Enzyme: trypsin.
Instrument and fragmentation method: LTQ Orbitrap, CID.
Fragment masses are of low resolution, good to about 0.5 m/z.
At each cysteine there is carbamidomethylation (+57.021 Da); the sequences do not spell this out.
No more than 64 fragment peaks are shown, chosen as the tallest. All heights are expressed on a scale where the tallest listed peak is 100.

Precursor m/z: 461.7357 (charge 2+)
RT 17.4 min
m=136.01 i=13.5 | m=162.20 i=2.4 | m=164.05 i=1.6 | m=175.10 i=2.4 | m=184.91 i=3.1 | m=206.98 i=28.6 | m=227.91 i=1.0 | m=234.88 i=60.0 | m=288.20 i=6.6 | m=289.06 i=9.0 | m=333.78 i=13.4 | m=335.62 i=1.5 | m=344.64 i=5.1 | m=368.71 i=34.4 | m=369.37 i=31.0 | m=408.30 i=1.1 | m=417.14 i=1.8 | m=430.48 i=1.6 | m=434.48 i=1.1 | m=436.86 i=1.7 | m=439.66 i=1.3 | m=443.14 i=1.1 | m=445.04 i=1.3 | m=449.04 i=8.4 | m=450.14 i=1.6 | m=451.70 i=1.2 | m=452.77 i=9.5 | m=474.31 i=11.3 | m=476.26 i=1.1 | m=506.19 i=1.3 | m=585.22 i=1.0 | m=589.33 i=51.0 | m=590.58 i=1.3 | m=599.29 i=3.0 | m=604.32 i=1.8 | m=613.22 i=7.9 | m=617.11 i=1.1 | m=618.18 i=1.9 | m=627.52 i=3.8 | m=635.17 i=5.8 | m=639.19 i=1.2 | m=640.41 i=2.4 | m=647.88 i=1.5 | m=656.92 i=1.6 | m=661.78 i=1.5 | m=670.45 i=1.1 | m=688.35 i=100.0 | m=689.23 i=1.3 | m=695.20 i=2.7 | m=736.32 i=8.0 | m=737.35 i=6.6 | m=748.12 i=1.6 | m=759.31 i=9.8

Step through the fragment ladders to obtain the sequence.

At charge 2+, a precursor m/z of 461.7357 gives a neutral mass of 921.457 Da.

y series read C-terminus first; origin at water plus a proton (19.018):
y1 175.10: +156.08 = R
y2 288.20: +113.10 = L/I
y(n) 474.31: +186.11 = a gap consistent with W, or A + D, or E + G, or S + V
y(n) 589.33: +115.02 = D
y(n) 688.35: +99.02 = V
y(n) 759.31: +70.96 = A
From the final y ion to the whole peptide (MH+): 163.15 = Y

With a proton (1.007) as the starting point, the b ladder from the N-terminus reads:
b2 234.88: +233.87 = a gap consistent with A + Y, or F + S, or H + P, or M(+15.99) + S
b4 449.04: +214.16 = a gap consistent with D + V, or L/I + T
b(n) 635.17: +186.13 = a gap consistent with W, or A + D, or E + G, or S + V
What remains between the final b ion and the whole peptide (MH+, less water)? 269.28 = a gap consistent with L/I + R

These steps get as far as YAVD(186.13 Da)LR, leaving the gaps open. Mass does not tell L from I, so L stands for either.

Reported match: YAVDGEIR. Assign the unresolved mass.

Gap 186.13 -> GE (186.064)
Whole peptide: calculated 921.456 Da, measured 921.457.

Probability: 99%
Peak annotations:
m/z 175.10: y1
m/z 206.98: a2
m/z 234.88: b2
m/z 288.20: y2
m/z 344.64: y6++
m/z 449.04: b4
m/z 450.14: b4 isotope
m/z 452.77: precursor-H2O++
m/z 474.31: y4
m/z 589.33: y5
m/z 635.17: b6
m/z 688.35: y6
m/z 689.23: y6 isotope
m/z 759.31: y7